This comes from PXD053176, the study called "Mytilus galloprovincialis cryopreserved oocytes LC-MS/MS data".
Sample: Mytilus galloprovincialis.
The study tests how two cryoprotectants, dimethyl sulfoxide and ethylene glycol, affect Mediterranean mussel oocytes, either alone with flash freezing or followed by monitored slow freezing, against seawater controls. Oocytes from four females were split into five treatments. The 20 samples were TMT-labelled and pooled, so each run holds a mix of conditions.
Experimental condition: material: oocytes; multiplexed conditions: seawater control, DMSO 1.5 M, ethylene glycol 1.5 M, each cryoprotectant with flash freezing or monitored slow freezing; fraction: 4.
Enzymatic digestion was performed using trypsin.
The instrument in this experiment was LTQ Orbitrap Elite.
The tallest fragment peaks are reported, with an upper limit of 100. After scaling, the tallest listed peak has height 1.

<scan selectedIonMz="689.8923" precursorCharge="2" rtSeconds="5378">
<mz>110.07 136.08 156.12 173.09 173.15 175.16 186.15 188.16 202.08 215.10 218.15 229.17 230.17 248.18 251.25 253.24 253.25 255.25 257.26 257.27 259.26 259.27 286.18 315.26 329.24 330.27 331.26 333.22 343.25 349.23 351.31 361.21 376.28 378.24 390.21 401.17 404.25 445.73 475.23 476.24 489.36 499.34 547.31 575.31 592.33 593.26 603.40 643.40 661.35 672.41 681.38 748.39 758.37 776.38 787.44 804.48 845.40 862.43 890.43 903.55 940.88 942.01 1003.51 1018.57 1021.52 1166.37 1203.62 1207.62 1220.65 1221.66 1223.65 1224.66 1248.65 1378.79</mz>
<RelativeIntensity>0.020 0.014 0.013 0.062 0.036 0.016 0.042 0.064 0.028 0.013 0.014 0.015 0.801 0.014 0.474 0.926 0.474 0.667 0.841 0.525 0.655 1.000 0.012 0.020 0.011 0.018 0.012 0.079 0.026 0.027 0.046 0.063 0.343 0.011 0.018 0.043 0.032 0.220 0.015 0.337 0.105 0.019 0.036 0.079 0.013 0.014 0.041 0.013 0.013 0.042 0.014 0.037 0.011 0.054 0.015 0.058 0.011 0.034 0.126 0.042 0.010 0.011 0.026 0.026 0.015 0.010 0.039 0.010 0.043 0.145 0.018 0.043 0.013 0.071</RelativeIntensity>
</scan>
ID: (+229.16)-MDVNSNIK(+229.16)
Probability correct: 0.99
Modified residues: a TMT 6/10/11-plex tag on the N-terminus and a TMT 6/10/11-plex tag on K8 | Calculated monoisotopic mass: 1377.7692 Da | Share of listed intensity explained: 26% | Bonds covered: 6 of 7 | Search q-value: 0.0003 | Observed mass: 1377.770 Da
Peak identities: 230.17 -> intact tag, 376.28 -> y1, 476.24 -> b2, 890.43 -> b6, 489.36 -> y2, 575.31 -> b3, 333.22 -> a1, 1378.79 -> prec, 361.21 -> b1, 804.48 -> y5, 776.38 -> b5, 903.55 -> y6, 603.40 -> y3, 748.39 -> a5, 547.31 -> a3, 862.43 -> a6, 1003.51 -> b7, 1018.57 -> y7, 787.44 -> y5-NH3, 681.38 -> prec-NH3^2+, 758.37 -> b5-H2O